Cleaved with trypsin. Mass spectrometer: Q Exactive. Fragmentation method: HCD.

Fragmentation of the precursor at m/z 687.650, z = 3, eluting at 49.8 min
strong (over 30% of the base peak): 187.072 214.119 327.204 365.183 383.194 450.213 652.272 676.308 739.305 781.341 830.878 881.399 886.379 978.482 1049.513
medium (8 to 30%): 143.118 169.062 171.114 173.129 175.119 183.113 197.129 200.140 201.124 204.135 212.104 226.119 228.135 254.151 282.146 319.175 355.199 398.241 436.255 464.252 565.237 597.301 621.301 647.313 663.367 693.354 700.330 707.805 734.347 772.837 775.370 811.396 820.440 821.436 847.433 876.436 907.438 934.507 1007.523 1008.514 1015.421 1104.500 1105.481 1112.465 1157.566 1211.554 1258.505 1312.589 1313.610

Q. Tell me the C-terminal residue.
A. Arginine (R).

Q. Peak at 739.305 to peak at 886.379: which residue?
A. For a gap of 147.074, the match is phenylalanine (F), with residue mass 147.068.

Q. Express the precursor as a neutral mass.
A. Using (m/z − 1.00728) × 3, the mass is 2059.928 Da.

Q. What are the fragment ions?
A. 175.119: y1 +R, 319.175: y3 +GS, 450.213: y4 +M, 565.237: y5 +D, 652.272: y6 +S, 739.305: y7 +S, 886.379: y8 +F, 1015.421: y9 +E, 1258.505: y11 +DQ, 707.805: y12++ +R, 781.341: y13++ +F, 830.878: y14++ +V, 881.399: y15++ +T, 187.072: b2 +EG, 169.062: b2-H2O, 282.146: b3-H2O, 383.194: b4-H2O, 1157.566: b10-H2O, 143.118: int GL-CO, 171.114: int GL, 173.129: int TV-CO, 183.113: int TV-H2O, 201.124: int TV

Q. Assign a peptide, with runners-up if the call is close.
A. EGLTVFRDQEFSSDMGSR (99%)